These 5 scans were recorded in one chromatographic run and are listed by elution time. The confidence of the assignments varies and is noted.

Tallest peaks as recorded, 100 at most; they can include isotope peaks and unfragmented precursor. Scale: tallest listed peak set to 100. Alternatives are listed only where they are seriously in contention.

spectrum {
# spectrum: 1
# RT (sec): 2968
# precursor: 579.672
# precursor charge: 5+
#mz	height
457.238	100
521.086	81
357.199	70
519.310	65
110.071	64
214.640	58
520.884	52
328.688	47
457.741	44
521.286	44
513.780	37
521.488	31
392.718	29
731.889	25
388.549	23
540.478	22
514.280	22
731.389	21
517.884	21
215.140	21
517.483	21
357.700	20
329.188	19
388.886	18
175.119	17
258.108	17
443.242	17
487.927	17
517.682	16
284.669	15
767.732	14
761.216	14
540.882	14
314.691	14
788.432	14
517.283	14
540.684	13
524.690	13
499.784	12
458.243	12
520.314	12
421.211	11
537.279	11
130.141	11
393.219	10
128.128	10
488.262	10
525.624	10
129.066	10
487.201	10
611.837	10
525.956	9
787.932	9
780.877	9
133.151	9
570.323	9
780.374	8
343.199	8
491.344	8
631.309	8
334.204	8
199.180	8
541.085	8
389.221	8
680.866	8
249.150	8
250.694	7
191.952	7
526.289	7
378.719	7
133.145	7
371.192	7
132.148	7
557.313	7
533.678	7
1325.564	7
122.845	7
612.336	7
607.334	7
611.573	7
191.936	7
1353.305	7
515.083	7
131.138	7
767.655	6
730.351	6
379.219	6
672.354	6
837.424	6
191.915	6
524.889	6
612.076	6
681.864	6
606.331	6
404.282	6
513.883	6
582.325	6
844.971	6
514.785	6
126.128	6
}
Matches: {"[TMTpro]-VDHGAEIITQS[Phospho]PSRSS[Phospho]VAS[Phospho]PRR": "20%", "[TMTpro]-VDHGAEIITQS[Phospho]PSRS[Phospho]SVAS[Phospho]PRR": "20%", "[TMTpro]-VDHGAEIITQS[Phospho]PS[Phospho]RSSVAS[Phospho]PRR": "15%", "[TMTpro]-VDHGAEIIT[Phospho]QSPSRSS[Phospho]VAS[Phospho]PRR": "10%"}
Measured neutral mass: 2893.324 Da
Peak identities (top candidate): 110.071 -> Imm-H; 126.128 -> tag reporter; 128.128 -> tag reporter; 130.141 -> tag reporter; 131.138 -> tag reporter; 132.148 -> tag reporter; 133.145 -> tag reporter; 133.151 -> tag reporter; 175.119 -> y1; 214.640 -> y3^2; 215.140 -> y3^2 13C; 249.150 -> y4-H3PO4^2; 258.108 -> internal-GAE; 284.669 -> y5-H3PO4^2; 328.688 -> b3^2; 329.188 -> b3^2 13C; 334.204 -> y6-H3PO4^2; 343.199 -> internal-ITQ; 357.199 -> b4^2; 357.700 -> b4^2 13C; 371.192 -> internal-GAEI; 392.718 -> b5^2; 393.219 -> b5^2 13C; 404.282 -> b1; 457.238 -> b6^2; 457.741 -> b6^2 13C; 458.243 -> b6^2 13C2; 513.780 -> b7^2; 514.280 -> b7^2 13C; 514.785 -> b7^2 13C2; 519.310 -> b2; 520.314 -> b2 13C; 570.323 -> b8^2; 611.837 -> b9-H2O^2; 612.336 -> b9-H2O^2 13C; 631.309 -> y11-H3PO4^2

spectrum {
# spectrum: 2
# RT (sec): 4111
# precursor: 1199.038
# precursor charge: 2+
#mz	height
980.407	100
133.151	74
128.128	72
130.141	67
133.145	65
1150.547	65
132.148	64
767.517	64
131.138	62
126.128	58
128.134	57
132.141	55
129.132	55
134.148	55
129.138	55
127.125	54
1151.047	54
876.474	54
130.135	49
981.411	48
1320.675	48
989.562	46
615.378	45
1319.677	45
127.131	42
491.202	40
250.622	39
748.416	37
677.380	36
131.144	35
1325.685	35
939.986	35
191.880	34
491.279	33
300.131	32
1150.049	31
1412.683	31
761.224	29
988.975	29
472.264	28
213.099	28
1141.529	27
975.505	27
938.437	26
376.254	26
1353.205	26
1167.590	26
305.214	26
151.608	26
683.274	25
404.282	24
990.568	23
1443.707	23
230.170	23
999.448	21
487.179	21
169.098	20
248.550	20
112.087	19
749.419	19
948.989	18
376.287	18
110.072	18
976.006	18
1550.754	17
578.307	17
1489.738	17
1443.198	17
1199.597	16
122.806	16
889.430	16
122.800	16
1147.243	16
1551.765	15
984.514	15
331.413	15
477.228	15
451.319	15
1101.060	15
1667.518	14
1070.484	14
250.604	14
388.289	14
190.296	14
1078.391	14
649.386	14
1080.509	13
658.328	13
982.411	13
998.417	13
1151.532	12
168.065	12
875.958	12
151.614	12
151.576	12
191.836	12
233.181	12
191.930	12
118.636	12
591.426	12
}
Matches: {"[TMTpro]-ADSVAGAIQSDPAEGS[Phospho]QESHG": "95%", "[TMTpro]-ADSVAGAIQSDPAEGSQES[Phospho]HG": "5%"}
Mods: a TMTpro tag on the N-terminus and phosphorylation on S16; Matched intensity: 59%; Bonds covered: 10 of 20; Measured neutral mass: 2396.061 Da
Peak identities (top candidate): 110.072 -> Imm-H; 126.128 -> tag reporter; 127.125 -> tag reporter; 127.131 -> tag reporter; 128.128 -> tag reporter; 128.134 -> tag reporter; 129.132 -> tag reporter; 129.138 -> tag reporter; 130.135 -> tag reporter; 130.141 -> tag reporter; 131.138 -> tag reporter; 131.144 -> tag reporter; 132.141 -> tag reporter; 132.148 -> tag reporter; 133.145 -> tag reporter; 133.151 -> tag reporter; 134.148 -> tag reporter; 213.099 -> y2; 300.131 -> y3; 305.214 -> whole tag; 376.254 -> b1; 491.279 -> b2; 578.307 -> b3; 649.386 -> a4; 677.380 -> b4; 683.274 -> y7-H3PO4; 748.416 -> b5; 749.419 -> b5 13C; 876.474 -> b7; 980.407 -> y10-H3PO4; 981.411 -> y10-H3PO4 13C; 982.411 -> y10-H3PO4 13C2; 989.562 -> b8; 990.568 -> b8 13C; 1078.391 -> y10; 1150.049 -> prec-H3PO4^2; 1150.547 -> prec-H3PO4^2 13C; 1151.047 -> prec-H3PO4^2 13C2; 1319.677 -> b11; 1320.675 -> b11 13C

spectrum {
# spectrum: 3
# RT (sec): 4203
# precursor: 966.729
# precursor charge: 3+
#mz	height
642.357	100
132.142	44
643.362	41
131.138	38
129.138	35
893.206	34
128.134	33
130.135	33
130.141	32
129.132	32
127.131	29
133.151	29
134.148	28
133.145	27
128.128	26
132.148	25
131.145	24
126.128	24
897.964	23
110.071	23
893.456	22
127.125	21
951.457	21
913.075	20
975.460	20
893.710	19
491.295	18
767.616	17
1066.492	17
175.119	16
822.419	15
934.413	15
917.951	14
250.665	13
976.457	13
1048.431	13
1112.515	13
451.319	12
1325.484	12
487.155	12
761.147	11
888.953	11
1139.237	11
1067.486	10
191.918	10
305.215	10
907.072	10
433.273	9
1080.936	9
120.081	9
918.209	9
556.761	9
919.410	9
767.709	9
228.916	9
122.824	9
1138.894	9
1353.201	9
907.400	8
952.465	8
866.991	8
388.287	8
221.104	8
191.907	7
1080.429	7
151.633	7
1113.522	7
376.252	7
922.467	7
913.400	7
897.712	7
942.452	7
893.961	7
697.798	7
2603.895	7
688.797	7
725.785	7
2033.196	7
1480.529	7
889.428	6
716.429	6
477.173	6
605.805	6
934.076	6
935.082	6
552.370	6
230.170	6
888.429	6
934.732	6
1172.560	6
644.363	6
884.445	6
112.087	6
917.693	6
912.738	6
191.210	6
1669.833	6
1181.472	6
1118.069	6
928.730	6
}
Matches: {"[TMTpro]-ASETEEN[Deamidated]GS[Phospho]DSFM[Oxidation]HSMDPQLER": "90%"}
Mods: a TMTpro tag on the N-terminus, deamidation on N7, phosphorylation on S9 and oxidation on M13; Matched intensity: 60%; Bonds covered: 9 of 21; Measured neutral mass: 2897.165 Da
Peak identities: 110.071 -> Imm-H; 112.087 -> Imm-R-NH3; 120.081 -> Imm-F; 126.128 -> tag reporter; 127.125 -> tag reporter; 127.131 -> tag reporter; 128.128 -> tag reporter; 128.134 -> tag reporter; 129.132 -> tag reporter; 129.138 -> tag reporter; 130.135 -> tag reporter; 130.141 -> tag reporter; 131.138 -> tag reporter; 131.145 -> tag reporter; 132.142 -> tag reporter; 132.148 -> tag reporter; 133.145 -> tag reporter; 133.151 -> tag reporter; 134.148 -> tag reporter; 175.119 -> y1; 305.215 -> whole tag; 376.252 -> b1; 556.761 -> y9^2; 642.357 -> y5; 643.362 -> y5 13C; 644.363 -> y5 13C2; 822.419 -> b5; 888.429 -> y7; 889.428 -> y7 13C; 934.076 -> prec-H3PO4^3; 934.413 -> prec-H3PO4^3 13C; 951.457 -> b6; 952.465 -> b6 13C; 975.460 -> y8; 976.457 -> y8 13C; 1066.492 -> b7; 1067.486 -> b7 13C; 1112.515 -> y9; 1113.522 -> y9 13C

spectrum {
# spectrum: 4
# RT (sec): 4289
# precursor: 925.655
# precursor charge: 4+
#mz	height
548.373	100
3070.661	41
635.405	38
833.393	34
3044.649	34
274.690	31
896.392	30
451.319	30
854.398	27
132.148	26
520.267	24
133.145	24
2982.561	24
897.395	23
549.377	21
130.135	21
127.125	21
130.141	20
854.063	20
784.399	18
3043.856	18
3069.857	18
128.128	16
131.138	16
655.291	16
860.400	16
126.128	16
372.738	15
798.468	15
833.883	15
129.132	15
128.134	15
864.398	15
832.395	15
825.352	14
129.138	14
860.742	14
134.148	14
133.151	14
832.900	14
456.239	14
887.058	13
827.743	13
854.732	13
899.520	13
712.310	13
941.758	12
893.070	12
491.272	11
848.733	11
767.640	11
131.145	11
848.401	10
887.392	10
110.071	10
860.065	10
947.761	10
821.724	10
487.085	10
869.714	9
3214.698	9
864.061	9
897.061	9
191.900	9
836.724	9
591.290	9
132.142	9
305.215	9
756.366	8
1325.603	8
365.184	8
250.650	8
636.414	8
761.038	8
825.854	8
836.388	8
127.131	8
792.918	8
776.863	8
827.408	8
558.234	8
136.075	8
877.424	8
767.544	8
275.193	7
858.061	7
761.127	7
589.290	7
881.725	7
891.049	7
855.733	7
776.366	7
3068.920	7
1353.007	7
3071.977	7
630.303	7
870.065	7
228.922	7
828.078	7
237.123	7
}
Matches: {"[TMTpro]-IERDS[Phospho]REHEEPTT[Phospho]S[Phospho]EMAEETYSPK[TMTpro]": "35%", "[TMTpro]-IERDS[Phospho]REHEEPT[Phospho]TS[Phospho]EMAEETYSPK[TMTpro]": "30%", "[TMTpro]-IERDS[Phospho]REHEEPT[Phospho]T[Phospho]SEMAEETYSPK[TMTpro]": "15%"}
Measured neutral mass: 3698.591 Da
Peak identities (top candidate): 110.071 -> Imm-H; 126.128 -> tag reporter; 127.125 -> tag reporter; 127.131 -> tag reporter; 128.128 -> tag reporter; 128.134 -> tag reporter; 129.132 -> tag reporter; 129.138 -> tag reporter; 130.135 -> tag reporter; 130.141 -> tag reporter; 131.138 -> tag reporter; 131.145 -> tag reporter; 132.142 -> tag reporter; 132.148 -> tag reporter; 133.145 -> tag reporter; 133.151 -> tag reporter; 134.148 -> tag reporter; 136.075 -> Imm-Y; 274.690 -> y2^2; 275.193 -> y2^2 13C; 305.215 -> whole tag; 451.319 -> y1; 548.373 -> y2; 549.377 -> y2 13C; 635.405 -> y3; 636.414 -> y3 13C; 784.399 -> b10-H3PO4^2; 798.468 -> y4; 899.520 -> y5

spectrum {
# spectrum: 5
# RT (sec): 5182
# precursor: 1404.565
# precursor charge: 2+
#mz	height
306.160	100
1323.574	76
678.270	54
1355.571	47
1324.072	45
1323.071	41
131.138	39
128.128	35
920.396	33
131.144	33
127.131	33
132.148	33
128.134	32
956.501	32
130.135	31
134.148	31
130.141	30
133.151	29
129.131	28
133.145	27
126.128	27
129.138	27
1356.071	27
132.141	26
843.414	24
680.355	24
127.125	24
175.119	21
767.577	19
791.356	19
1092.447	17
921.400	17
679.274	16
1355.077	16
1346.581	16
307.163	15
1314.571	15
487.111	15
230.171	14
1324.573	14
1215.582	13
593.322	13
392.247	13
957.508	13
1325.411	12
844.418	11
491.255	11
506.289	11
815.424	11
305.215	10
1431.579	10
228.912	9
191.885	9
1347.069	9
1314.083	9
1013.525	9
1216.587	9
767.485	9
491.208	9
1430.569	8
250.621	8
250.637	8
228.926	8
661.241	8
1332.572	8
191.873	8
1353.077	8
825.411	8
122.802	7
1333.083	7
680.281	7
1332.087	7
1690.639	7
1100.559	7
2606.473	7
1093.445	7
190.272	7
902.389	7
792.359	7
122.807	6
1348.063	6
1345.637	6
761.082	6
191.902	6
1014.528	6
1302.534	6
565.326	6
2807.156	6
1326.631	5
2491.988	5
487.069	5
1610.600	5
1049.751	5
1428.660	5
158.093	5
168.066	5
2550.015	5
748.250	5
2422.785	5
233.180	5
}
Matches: {"[TMTpro]-SNSSYLGSDEM[Oxidation]GS[Phospho]GDELPC[Carbamidomethyl]DMR with an M+1 precursor": "98%"}
Mods: a TMTpro tag on the N-terminus, oxidation on M11, phosphorylation on S13 and carbamidomethylation on C19; Matched intensity: 68%; Bonds covered: 15 of 21; Measured neutral mass: 2807.115 Da (M+1 peak)
Peak identities: 126.128 -> tag reporter; 127.125 -> tag reporter; 127.131 -> tag reporter; 128.128 -> tag reporter; 128.134 -> tag reporter; 129.131 -> tag reporter; 129.138 -> tag reporter; 130.135 -> tag reporter; 130.141 -> tag reporter; 131.138 -> tag reporter; 131.144 -> tag reporter; 132.141 -> tag reporter; 132.148 -> tag reporter; 133.145 -> tag reporter; 133.151 -> tag reporter; 134.148 -> tag reporter; 158.093 -> y1-NH3; 175.119 -> y1; 305.215 -> whole tag; 306.160 -> y2; 307.163 -> y2 13C; 392.247 -> b1; 506.289 -> b2; 565.326 -> a3; 593.322 -> b3; 661.241 -> y5-NH3; 678.270 -> y5; 679.274 -> y5 13C; 680.281 -> y5 13C2; 680.355 -> b4; 791.356 -> y6; 792.359 -> y6 13C; 815.424 -> a5; 825.411 -> b5-H2O; 843.414 -> b5; 844.418 -> b5 13C; 902.389 -> y7-H2O; 920.396 -> y7; 921.400 -> y7 13C; 956.501 -> b6; 957.508 -> b6 13C; 1013.525 -> b7; 1014.528 -> b7 13C; 1092.447 -> y9; 1093.445 -> y9 13C; 1100.559 -> b8; 1215.582 -> b9; 1216.587 -> b9 13C; 1355.077 -> prec-H3PO4^2; 1355.571 -> prec-H3PO4^2 13C; 1356.071 -> prec-H3PO4^2 13C2

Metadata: The origin of the sample is Mus musculus. The study characterises knock-in mice carrying a human autism-linked Dyrk1a frameshift mutation (I48K) and tests whether early chronic lithium treatment rescues their phenotypes. Whole-brain phospho-proteomes were compared between wild-type and mutant mice, vehicle- or lithium-treated, at postnatal day 21. Only two fraction runs are deposited, so each run likely holds several conditions. The sample: material: whole brain; time: postnatal day 21; extract: phosphopeptide immunoaffinity enrichment. The protease used was trypsin. Run on Orbitrap Fusion, fragmented with HCD.